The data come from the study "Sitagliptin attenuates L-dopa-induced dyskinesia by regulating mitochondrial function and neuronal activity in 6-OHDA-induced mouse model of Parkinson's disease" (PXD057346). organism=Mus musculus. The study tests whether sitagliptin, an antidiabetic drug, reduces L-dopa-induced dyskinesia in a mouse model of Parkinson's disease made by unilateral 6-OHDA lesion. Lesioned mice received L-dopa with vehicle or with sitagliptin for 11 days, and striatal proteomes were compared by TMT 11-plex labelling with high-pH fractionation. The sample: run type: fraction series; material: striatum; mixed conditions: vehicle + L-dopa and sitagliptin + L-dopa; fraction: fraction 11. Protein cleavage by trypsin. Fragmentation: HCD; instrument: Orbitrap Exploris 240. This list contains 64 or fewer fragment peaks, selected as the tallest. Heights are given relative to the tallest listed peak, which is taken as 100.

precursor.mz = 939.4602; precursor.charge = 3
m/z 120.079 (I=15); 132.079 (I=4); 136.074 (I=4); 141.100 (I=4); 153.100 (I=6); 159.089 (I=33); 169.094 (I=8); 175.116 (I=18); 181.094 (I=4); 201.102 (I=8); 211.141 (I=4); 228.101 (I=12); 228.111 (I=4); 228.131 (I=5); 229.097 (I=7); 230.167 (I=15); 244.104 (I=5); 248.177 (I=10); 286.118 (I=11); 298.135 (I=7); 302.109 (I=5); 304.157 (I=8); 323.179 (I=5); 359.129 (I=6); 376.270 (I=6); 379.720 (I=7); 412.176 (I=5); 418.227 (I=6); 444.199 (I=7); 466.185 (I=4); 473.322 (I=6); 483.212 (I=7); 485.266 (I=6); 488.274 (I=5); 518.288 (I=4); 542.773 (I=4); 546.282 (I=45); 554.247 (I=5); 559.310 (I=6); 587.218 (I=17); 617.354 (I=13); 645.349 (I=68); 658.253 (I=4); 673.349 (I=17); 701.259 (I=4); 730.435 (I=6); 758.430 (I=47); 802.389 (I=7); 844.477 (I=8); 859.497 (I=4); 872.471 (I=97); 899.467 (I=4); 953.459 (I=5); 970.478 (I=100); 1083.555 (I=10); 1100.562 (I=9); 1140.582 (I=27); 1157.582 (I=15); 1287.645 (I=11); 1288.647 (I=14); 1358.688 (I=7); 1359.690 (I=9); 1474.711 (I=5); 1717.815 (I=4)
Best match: (tmt)-GMQVINPMGWDAFGLPAENAAIER
How sure: firm
PTMs: a TMT 6/10/11-plex tag on the N-terminus; Chemical formula: C122[13C]4H195N32[15N]O36S2; Theoretical neutral mass: 2815.3988 Da; Precursor error: -14.2 ppm; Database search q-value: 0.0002; Source protein: Probable leucine--tRNA ligase, mitochondrial (Lars2, Q8VDC0); Position in protein: 118-141; Protein's organism: Mus musculus; Order not shown by the fragments: G1-M2, P7-M8, W10-D11, P16-A17, A21-I22
Identified fragments:
| m/z | ion |
|---|---|
| 175.116 | y1 |
| 304.157 | y2 |
| 488.274 | y4 |
| 559.310 | y5 |
| 673.349 | y6 |
| 802.389 | y7 |
| 970.478 | y9 |
| 1083.555 | y10 |
| 1140.582 | y11 |
| 1287.645 | y12 |
| 1358.688 | y13 |
| 418.227 | b2 |
| 546.282 | b3 |
| 645.349 | b4 |
| 758.430 | b5 |
| 872.471 | b6 |
| 1100.562 | b8 |
| 1157.582 | b9 |
| 953.459 | y9-NH3 |
| 518.288 | a3 |
| 617.354 | a4 |
| 730.435 | a5 |
| 844.477 | a6 |
| 141.100 | internal PA-CO |
| 169.094 | internal PA |
| 201.102 | internal PM-CO |
| 211.141 | internal LP |
| 228.131 | internal QV |
| 229.097 | internal PM |
| 244.104 | internal GW |
| 286.118 | internal PMG |
| 298.135 | internal PAE |
| 302.109 | internal WD |
| 359.129 | internal GWD |
| 412.176 | internal PAEN |
| 483.212 | internal PAENA |
| 554.247 | internal PAENAA |
| 587.218 | internal PMGWD |
| 658.253 | internal PMGWDA |
| 120.079 | imm(F) |
| 159.089 | imm(W) |
| 230.167 | tag ion |
| 1288.647 | y12 isotope |
| 1359.690 | y13 isotope |